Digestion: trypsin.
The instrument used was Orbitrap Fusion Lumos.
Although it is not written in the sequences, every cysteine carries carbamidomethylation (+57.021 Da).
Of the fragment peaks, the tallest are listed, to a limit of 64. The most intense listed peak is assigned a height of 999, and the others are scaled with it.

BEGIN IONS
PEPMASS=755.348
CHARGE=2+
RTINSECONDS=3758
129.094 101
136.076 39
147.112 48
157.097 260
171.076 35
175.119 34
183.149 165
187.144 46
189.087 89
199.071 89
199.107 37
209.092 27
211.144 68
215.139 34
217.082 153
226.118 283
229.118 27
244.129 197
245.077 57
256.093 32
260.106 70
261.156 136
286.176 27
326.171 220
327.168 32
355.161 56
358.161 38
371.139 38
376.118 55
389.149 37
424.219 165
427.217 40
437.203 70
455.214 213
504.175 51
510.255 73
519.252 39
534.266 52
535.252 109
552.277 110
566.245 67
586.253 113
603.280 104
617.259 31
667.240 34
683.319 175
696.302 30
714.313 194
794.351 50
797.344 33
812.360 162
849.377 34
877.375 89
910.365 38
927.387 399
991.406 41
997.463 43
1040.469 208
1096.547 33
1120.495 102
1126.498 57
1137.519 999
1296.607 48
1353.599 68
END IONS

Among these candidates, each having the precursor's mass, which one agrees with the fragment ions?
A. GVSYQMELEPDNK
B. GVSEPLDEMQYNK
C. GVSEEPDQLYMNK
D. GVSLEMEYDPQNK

B (GVSEPLDEMQYNK). Matched b and y ions: 6 for A, 12 for B, 6 for C and 5 for D.

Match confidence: 99%
Interpreted peaks:
136.076  Y immonium
147.112  y1
157.097  b2
183.149  int PL-CO
189.087  int SE-CO
199.071  int SE-H2O
211.144  int PL
217.082  int SE
226.118  b3-H2O
229.118  int LD
244.129  b3
245.077  int DE
260.106  int MQ
261.156  y2
326.171  int PLD
355.161  b4-H2O
358.161  int LDE
371.139  int EMQ-H2O
376.118  int DEM
389.149  int EMQ
424.219  y3
427.217  int SEPL
455.214  int EPLD
504.175  int DEMQ
534.266  y4-H2O
535.252  y4-NH3
552.277  y4
586.253  int PLDEM
683.319  y5
714.313  int PLDEMQ
794.351  y6-H2O
812.360  y6
910.365  y7-NH3
927.387  y7
1040.469  y8
1120.495  y9-NH3
1137.519  y9
1353.599  y11
Probably co-isolated: TIAVETVYDSQER (2+, m/z 755.87): y1 175.119, b2 215.139, b3 286.176, y4 519.252, y6 797.344, y8 997.463, y9 1126.498, y11 1296.607